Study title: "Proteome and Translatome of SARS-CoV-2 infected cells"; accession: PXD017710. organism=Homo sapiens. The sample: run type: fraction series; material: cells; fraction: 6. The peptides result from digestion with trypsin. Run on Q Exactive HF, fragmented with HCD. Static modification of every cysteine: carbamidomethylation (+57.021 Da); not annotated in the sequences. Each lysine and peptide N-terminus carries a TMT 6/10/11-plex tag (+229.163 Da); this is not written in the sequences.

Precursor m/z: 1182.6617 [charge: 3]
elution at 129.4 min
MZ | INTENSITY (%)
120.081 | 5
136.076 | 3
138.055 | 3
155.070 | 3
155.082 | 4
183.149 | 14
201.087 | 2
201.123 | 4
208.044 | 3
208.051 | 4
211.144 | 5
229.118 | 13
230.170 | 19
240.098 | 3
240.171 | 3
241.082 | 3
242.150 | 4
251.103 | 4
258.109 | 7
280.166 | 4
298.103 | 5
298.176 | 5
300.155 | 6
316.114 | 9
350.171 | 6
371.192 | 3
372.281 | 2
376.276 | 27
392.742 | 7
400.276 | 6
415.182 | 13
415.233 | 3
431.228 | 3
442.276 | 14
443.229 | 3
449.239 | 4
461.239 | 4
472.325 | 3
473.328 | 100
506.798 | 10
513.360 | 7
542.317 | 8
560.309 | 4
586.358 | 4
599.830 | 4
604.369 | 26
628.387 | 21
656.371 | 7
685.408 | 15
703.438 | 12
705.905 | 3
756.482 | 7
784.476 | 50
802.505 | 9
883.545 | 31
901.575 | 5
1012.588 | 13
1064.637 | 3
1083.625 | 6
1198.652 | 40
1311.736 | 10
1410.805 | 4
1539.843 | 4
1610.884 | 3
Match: GLIDGVVEADLVEALQEFGPISYVVVMPK [secure]
Mods: only the fixed ones
Elemental formula: C158[13C]8H267N33[15N]2O47S
Precursor mass error: +3.5 ppm
Matched intensity: 87%
Source protein: Heterogeneous nuclear ribonucleoprotein L (HNRNPL, P14866)
Protein positions: 108-136
Neutral mass: 3544.963 Da
Interpreted peaks: 473.328 -> y2, 784.476 -> b6, 1198.652 -> b10, 883.545 -> b7, 376.276 -> y1, 604.369 -> y3, 628.387 -> b4, 230.170 -> tag ion, 685.408 -> b5, 183.149 -> int PI-CO, 229.118 -> int ID, 415.182 -> int VEAD, 1012.588 -> b8, 703.438 -> y4, 1311.736 -> b11, 316.114 -> int EAD, 802.505 -> y5, 756.482 -> a6, 513.360 -> b3, 258.109 -> int QE, 400.276 -> b2, 350.171 -> int SYV, 300.155 -> int VEA, 1083.625 -> b9, 211.144 -> int PI, 298.103 -> int EAD-H2O, 298.176 -> int PIS, 120.081 -> imm. F, 901.575 -> y6, 1410.805 -> b12, 449.239 -> int SYVV, 560.309 -> int PISYV, 155.082 -> int GP, 280.166 -> int PIS-H2O, 586.358 -> y3-H2O, 201.123 -> int IS, 461.239 -> int PISY, 242.150 -> int LQ, 251.103 -> int SY, 1539.843 -> b13, 371.192 -> int LQE, 136.076 -> imm. Y, 415.233 -> int FGPI, 1610.884 -> b14, 1064.637 -> y7, 240.098 -> int QE-H2O, 372.281 -> a2, 201.087 -> int EA